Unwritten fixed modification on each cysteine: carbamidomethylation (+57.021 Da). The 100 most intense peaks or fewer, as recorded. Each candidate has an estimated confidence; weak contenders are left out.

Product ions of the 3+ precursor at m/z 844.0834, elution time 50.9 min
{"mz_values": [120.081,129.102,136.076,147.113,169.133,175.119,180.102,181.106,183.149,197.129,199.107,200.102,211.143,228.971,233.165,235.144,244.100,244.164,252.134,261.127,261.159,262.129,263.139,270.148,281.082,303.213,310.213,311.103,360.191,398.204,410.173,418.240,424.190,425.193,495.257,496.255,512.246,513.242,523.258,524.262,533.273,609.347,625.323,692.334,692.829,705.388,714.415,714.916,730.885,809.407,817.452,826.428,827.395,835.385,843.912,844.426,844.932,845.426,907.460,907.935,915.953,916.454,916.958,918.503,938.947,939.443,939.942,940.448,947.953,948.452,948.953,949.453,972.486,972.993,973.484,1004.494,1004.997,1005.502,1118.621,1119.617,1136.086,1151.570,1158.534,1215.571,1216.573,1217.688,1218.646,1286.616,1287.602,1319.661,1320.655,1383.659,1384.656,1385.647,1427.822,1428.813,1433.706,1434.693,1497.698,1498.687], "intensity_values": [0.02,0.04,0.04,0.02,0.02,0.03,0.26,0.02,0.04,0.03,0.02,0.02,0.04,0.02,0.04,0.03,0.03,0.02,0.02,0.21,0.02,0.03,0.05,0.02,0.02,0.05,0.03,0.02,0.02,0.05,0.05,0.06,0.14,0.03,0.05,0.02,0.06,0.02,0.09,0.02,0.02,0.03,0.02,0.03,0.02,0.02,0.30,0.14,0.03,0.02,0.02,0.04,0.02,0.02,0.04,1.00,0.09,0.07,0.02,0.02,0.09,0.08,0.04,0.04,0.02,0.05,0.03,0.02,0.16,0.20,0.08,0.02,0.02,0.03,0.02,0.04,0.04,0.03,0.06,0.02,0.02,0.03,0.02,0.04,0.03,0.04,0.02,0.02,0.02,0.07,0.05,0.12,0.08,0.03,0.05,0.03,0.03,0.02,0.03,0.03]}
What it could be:
* LM(+15.99)YVIPTAQNPAGTTM(+15.99)YLDDRK	almost certain
Precursor error: +1.6 ppm
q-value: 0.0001
Order not fixed by the main ion series: L1-M2, P6-Q9, T14-M16, Y17-L18
Annotated peaks:
ion	m/z
y1-H2O	129.10
Imm-Y	136.08
y1	147.11
b2-CH4SO	197.13
b2	261.13
b2 M+1	262.13
y2	303.21
internal-VIP	310.21
b3-CH4SO	360.19
internal-PTAQ	398.20
internal-M(+15.99)YV	410.17
y3	418.24
b3	424.19
b3 M+1	425.19
internal-PTAQN	512.25
b4	523.26
b4 M+1	524.26
y4	533.27
y12++	692.33
y6	809.41
y17-CH4SO++	915.95
y17-CH4SO++ M+1	916.45
y17-CH4SO++ M+2	916.96
y17-H2O++	938.95
y17-NH3++	939.44
y17-NH3++ M+1	939.94
y17-NH3++ M+2	940.45
y17++	947.95
y17++ M+1	948.45
y17++ M+2	948.95
y17++ M+3	949.45
y18++	1004.49
y18++ M+1	1005.00
y18++ M+2	1005.50
y10-CH4SO	1151.57
y9	1158.53
y10	1215.57
y10 M+1	1216.57
y11	1286.62
y12-CH4SO	1319.66
y12-CH4SO M+1	1320.66
y12	1383.66
y12 M+1	1384.66
y12 M+2	1385.65
y13-CH4SO	1433.71
y13	1497.70

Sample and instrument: The protein sample was treated with trypsin for digestion. How were the spectra acquired? On Orbitrap Exploris 480, using HCD.